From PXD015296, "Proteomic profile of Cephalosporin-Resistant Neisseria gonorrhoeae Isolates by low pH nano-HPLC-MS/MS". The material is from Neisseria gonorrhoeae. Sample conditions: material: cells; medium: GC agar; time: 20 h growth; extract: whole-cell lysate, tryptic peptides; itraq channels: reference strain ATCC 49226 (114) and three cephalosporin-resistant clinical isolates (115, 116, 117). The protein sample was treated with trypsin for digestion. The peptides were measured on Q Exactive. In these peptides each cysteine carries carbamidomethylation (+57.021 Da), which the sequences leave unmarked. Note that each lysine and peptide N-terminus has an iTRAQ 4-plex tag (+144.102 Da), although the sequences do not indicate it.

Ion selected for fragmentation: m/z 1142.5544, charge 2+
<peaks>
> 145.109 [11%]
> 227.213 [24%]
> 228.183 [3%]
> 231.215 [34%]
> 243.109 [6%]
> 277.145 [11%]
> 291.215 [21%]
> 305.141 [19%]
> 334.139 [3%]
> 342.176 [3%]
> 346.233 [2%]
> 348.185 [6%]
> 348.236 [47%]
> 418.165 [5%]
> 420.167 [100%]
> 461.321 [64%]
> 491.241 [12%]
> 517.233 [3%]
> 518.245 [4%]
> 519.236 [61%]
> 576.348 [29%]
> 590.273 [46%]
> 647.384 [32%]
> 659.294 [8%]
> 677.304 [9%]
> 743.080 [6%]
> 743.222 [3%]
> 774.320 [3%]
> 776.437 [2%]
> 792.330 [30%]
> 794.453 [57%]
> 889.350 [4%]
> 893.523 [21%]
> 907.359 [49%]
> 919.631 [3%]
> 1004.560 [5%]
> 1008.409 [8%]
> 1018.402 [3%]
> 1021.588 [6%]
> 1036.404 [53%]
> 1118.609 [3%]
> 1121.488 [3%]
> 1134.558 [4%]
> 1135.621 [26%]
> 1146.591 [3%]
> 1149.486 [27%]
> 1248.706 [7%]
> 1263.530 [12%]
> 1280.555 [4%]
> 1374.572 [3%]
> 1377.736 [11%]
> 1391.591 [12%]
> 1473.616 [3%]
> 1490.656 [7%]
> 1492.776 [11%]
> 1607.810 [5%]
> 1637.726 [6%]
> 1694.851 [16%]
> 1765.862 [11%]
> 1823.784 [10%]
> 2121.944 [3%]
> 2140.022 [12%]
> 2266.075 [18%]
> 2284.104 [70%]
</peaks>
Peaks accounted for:
- 145.109: intact tag
- 243.109: NQ internal
- 277.145: a1
- 291.215: y1
- 305.141: b1
- 334.139: FAD internal
- 342.176: NQV internal
- 348.236: y2
- 420.167: b2
- 461.321: y3
- 491.241: a3
- 519.236: b3
- 576.348: y4
- 590.273: b4
- 647.384: y5
- 659.294: b5-H2O
- 677.304: b5
- 774.320: b6-H2O
- 776.437: y6-H2O
- 792.330: b6
- 794.453: y6
- 889.350: b7-H2O
- 893.523: y7
- 907.359: b7
- 1004.560: y8-NH3
- 1008.409: a8
- 1021.588: y8
- 1036.404: b8
- 1121.488: a9
- 1135.621: y9
- 1149.486: b9
- 1248.706: y10
- 1263.530: b10
- 1374.572: b11-NH3
- 1391.591: b11
- 1490.656: b12
- 1492.776: y12
- 1607.810: y13
- 1637.726: b13
- 1694.851: y14
- 1765.862: y15
- 1823.784: b15
- 2284.104: p
Best match: CDVASDDEINQVFADLGK - 0.99
Elemental formula: C91[13C]6H154N24[15N]2O35S
Mass error: +0.4 ppm
Share of listed intensity explained: 86%
Bonds covered: 17 of 17
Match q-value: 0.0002
Species: Neisseria gonorrhoeae
Residues whose order the peaks leave open: none